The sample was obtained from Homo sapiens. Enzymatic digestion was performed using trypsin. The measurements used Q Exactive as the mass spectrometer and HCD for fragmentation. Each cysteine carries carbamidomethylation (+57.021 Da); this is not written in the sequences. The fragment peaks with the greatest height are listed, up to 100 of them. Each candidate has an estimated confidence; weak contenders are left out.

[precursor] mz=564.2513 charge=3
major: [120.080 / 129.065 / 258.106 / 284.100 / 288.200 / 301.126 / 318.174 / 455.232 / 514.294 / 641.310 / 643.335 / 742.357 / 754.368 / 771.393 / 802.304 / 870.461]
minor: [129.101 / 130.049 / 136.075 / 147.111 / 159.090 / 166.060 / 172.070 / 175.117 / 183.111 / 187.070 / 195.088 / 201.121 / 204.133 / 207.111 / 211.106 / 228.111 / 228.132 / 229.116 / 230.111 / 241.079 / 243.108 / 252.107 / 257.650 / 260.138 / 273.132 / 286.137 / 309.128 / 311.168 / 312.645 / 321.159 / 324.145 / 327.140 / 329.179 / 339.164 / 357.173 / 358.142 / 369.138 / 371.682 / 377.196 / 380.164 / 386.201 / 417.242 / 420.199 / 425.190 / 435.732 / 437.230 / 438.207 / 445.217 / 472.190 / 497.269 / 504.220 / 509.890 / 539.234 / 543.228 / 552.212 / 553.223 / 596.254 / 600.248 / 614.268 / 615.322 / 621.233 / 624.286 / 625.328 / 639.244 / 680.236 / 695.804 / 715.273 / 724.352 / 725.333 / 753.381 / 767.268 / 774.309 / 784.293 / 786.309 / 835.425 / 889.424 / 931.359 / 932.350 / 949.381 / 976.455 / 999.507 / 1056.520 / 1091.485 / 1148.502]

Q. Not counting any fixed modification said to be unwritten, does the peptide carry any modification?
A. No, none.

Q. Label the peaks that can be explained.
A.
120.080 Imm-F
129.101 y1-H2O
136.075 Imm-Y
147.111 y1
159.090 Imm-W
204.133 y2
243.108 int GNA
273.132 a2
301.126 b2
309.128 int HGN
312.645 y5-NH3²⁺
318.174 y3
321.159 y5²⁺
358.142 b7²⁺
371.682 y6²⁺
380.164 int HGNA
425.190 int TWH
438.207 y4-NH3
445.217 y7²⁺
455.232 y4
472.190 b4
509.890 y14³⁺
539.234 int TWHN
543.228 b5
600.248 b6
624.286 y5-NH3
641.310 y5
695.804 y13²⁺
715.273 b7
724.352 y6-H2O
725.333 y6-NH3
742.357 y6
774.309 a8
784.293 b8-H2O
802.304 b8
889.424 y7
931.359 b9-H2O
932.350 b9-NH3
976.455 y8
1091.485 y9
1148.502 y10

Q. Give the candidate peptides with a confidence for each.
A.
- YHGNAGDSFTWHNGK 99%
Likely co-fragmented peptide: AGEVQEPELR/2 at m/z 564.29, with b2 129.065, y1 175.117, b3 258.106, y2 288.200, b4 357.173, y3 417.242, y4 514.294, b6 614.268, y5 643.335, y6 771.393, y7 870.461, y8 999.507, y9 1056.520